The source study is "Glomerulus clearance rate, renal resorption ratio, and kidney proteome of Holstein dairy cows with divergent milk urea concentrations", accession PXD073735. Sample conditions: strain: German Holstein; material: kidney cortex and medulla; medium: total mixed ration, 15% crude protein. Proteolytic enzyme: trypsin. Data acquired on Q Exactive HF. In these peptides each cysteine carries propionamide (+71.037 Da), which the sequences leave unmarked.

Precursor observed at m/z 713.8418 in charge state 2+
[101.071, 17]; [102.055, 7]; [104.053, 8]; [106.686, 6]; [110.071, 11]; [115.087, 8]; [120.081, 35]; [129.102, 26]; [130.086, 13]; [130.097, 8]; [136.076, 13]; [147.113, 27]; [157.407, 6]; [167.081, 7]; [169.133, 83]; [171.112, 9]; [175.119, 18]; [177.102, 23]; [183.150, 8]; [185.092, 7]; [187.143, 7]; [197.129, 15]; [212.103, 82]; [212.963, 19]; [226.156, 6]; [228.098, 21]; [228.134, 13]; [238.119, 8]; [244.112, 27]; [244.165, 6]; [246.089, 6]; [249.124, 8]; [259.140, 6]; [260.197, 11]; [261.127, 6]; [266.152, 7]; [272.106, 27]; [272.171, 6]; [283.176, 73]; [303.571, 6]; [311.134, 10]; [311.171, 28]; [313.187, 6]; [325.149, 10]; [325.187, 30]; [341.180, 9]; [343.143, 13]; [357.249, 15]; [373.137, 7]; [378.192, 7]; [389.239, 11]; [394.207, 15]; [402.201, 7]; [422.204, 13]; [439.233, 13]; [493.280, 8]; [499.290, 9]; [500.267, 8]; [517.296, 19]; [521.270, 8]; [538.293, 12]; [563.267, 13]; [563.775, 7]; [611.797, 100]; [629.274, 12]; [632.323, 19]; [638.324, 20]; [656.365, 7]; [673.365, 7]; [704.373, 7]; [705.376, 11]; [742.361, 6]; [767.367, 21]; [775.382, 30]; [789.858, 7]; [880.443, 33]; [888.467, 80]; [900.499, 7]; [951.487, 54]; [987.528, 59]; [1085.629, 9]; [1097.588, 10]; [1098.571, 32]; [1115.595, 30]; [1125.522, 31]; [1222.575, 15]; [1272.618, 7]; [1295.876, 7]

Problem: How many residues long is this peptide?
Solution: Residues: 12.

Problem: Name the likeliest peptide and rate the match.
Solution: GFPCALENTFTR (confident)

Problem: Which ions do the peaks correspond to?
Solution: y1 (175.119) | y5 (638.324) | y6 (767.367) | y7 (880.443) | y8 (951.487) | y9++ (563.267) | y10 (1222.575) | y10++ (611.797) | y2-NH3 (259.140) | a2 (177.102) | internal-PCA (343.143) | imm. E (102.055) | imm. F (120.081)